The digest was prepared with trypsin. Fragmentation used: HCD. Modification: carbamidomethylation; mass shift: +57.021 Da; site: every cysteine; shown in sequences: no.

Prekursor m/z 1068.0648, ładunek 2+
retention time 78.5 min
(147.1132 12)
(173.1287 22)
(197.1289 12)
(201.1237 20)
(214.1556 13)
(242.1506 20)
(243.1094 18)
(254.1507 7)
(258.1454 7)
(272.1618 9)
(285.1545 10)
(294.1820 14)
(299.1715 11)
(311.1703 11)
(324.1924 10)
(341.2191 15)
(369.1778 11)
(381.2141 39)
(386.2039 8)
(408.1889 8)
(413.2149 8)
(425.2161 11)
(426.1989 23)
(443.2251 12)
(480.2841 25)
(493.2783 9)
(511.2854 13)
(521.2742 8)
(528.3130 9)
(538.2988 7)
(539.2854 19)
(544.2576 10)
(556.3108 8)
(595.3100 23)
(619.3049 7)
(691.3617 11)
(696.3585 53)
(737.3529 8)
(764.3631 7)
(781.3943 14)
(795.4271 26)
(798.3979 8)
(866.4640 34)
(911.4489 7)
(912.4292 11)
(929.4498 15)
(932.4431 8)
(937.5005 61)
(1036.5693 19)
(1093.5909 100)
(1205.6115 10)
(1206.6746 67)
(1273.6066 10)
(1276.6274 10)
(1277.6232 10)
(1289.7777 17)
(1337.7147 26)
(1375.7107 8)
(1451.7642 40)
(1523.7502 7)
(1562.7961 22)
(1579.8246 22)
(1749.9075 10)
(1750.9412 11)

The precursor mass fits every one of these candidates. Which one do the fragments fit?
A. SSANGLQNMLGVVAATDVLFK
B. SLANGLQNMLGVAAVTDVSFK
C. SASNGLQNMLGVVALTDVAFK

B: SLANGLQNMLGVAAVTDVSFK. Ion types: b and y; matched: 2 for A, 21 for B and 2 for C.

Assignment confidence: near certain
Fragment ions: y1 147.1132, a2 173.1287, b2 201.1237, int LQ-CO 214.1556, int LQ 242.1506, int QN 243.1094, b3-H2O 254.1507, b3 272.1618, int NGL 285.1545, y2 294.1820, int LAN 299.1715, int LGVA 341.2191, b4-NH3 369.1778, y3 381.2141, b4 386.2039, int NGLQ 413.2149, b5-H2O 425.2161, b5-NH3 426.1989, b5 443.2251, y4 480.2841, a6 528.3130, b6-H2O 538.2988, b6-NH3 539.2854, b6 556.3108, y5 595.3100, y6 696.3585, y7 795.4271, y8 866.4640, b9-H2O 911.4489, b9-NH3 912.4292, b9 929.4498, y9 937.5005, y10 1036.5693, y11 1093.5909, y12 1206.6746, y13 1337.7147, y14 1451.7642, y15-NH3 1562.7961, y15 1579.8246